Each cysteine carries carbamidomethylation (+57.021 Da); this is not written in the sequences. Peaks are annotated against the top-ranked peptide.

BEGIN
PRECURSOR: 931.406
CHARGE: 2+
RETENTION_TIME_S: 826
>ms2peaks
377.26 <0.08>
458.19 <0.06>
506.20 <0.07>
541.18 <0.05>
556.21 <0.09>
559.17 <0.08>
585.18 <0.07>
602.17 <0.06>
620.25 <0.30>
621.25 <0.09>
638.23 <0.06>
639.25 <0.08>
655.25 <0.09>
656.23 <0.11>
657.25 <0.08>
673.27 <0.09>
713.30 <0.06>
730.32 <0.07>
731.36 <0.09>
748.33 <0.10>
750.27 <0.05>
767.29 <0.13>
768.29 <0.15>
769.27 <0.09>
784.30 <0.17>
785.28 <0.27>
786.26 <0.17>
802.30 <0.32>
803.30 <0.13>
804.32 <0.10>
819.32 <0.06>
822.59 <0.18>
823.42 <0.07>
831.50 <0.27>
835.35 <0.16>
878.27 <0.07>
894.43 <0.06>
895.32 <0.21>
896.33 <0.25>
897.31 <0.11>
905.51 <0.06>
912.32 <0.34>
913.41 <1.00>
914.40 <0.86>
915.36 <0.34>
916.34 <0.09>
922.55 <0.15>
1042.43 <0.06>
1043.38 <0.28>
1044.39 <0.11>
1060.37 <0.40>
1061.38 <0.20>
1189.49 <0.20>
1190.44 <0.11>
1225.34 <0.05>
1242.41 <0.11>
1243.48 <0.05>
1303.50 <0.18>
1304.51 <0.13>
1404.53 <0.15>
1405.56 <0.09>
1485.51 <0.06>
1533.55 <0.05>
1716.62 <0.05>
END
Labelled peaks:
* 377.26 = y3 +TEK
* 506.20 = y4 +E
* 620.25 = y5 +N
* 748.33 = y6 +Q
* 835.35 = y7 +S
* 1060.37 = y9 +QP
* 1189.49 = y10 +E
* 1303.50 = y11 +N
* 1404.53 = y12 +T
* 1533.55 = y13 +E
* 767.29 = y13^2
* 831.50 = y14^2 +Q
* 896.33 = y15^2 +E
* 458.19 = b4
* 559.17 = b5 +T
* 673.27 = b6 +N
* 802.30 = b7 +E
* 1242.41 = b11
* 1485.51 = b13 +NE
* 602.17 = y5-18
* 730.32 = y6-18
* 731.36 = y6-17
* 1042.43 = y9-18
* 1043.38 = y9-17
* 541.18 = b5-18
* 655.25 = b6-18
* 656.23 = b6-17
* 784.30 = b7-18
* 785.28 = b7-17
* 912.32 = b8-18
* 913.41 = b8-17
* 1225.34 = b11-17
* 922.55 = p-18^2
* 621.25 = y5 M+1
* 786.26 = b7-17 M+1
* 803.30 = b7 M+1
* 1044.39 = y9-17 M+1
* 1061.38 = y9 M+1
* 1190.44 = y10 M+1
* 1243.48 = b11 M+1
* 1304.51 = y11 M+1
* 1405.56 = y12 M+1
Candidate: AEQETNEQPSQNETEK
Posterior probability: 0.99
Other possibilities: none close
Explained intensity: 70%
Bond coverage: 12 of 15
Precursor neutral mass: 1860.797 Da

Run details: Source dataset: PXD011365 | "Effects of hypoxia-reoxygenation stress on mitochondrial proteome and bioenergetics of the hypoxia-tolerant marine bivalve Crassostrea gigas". The sample analysed here came from Magallana gigas. Sample conditions: material: gill mitochondria; extract: phosphoprotein-enriched mitochondrial proteins. Digested with trypsin. These are CID spectra. Low-resolution MS/MS; allow 0.5 m/z on fragment masses.